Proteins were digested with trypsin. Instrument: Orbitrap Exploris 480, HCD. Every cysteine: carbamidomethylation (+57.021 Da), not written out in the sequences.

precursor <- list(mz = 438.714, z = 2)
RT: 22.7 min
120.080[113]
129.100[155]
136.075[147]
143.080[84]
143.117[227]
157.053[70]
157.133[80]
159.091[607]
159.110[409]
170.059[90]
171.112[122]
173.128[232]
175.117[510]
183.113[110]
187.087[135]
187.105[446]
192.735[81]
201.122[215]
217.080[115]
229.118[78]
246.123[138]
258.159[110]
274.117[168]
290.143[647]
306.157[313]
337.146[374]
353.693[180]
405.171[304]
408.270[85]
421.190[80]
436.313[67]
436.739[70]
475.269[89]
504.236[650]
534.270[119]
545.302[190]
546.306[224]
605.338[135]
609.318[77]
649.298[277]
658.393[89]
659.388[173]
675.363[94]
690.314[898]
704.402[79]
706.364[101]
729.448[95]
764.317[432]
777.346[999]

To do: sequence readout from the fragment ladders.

Neutral precursor mass: 875.413 Da, from m/z 438.714 at charge 2+.

y-ion series, C-terminus onward, starting at 19.018 (water plus a proton):
y1 175.117: +156.099 = R
y2 290.143: +115.026 = D
y3 405.171: +115.028 = D
y4 504.236: +99.065 = V
y5 690.314: +186.078 = W
y6 777.346: +87.032 = S
The last y ion falls 99.07 short of MH+, which corresponds to V

The matching peptide is VSWVDDR; 875.414 Da is its calculated mass.

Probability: 99%
What each peak is:
mz,ion
159.091,immonium W
159.110,a2
175.117,y1
187.105,b2
246.123,SW-CO internal
274.117,SW internal
290.143,y2
337.146,y5-NH3++
405.171,y3
504.236,y4
690.314,y5
777.346,y6